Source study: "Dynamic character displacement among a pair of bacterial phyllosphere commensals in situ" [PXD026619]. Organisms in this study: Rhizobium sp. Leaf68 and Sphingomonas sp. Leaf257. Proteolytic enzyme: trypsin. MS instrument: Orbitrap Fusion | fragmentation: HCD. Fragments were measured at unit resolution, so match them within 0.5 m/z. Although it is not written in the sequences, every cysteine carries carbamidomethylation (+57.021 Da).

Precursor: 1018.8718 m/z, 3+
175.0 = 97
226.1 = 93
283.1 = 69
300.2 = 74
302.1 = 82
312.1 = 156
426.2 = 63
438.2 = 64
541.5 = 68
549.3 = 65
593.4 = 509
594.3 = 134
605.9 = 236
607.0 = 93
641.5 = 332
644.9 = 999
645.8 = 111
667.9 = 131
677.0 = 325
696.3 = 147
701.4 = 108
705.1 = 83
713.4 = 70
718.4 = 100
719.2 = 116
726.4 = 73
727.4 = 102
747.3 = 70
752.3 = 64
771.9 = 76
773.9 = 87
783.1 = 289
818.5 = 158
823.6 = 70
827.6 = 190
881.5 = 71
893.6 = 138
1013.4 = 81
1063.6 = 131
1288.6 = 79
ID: ALLGAGRIEEAEAATEALPQGLANDPAIHR
Assignment confidence: 99%
Calculated monoisotopic mass: 3053.5894 Da
Backbone bonds with an ion: 15 of 29
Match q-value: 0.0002
Protein: Tetratricopeptide repeat protein (HKX05_11315, A0A7Y7QUP0)
Position in protein: 169-198
Neutral mass: 3053.594 Da
Order not shown by the fragments: A1-A5, G6-I8, E10-A11, E16-A17, P19-Q20, G21-L22, A23-D25, P26-I28
Fragment annotation:
- 644.9: y12²⁺
- 593.4: y5
- 641.5: b13²⁺
- 677.0: b14²⁺
- 783.1: b16-H2O²⁺
- 605.9: b12²⁺
- 827.6: b17²⁺
- 818.5: b17-H2O²⁺
- 312.1: y2
- 893.6: y8
- 594.3: y5 iso1
- 1063.6: y10
- 701.4: y13²⁺
- 727.4: b15²⁺
- 718.4: b15-H2O²⁺
- 175.0: y1
- 1288.6: y12
- 881.5: b9
- 541.5: b11²⁺
- 752.3: b8
- 426.2: b5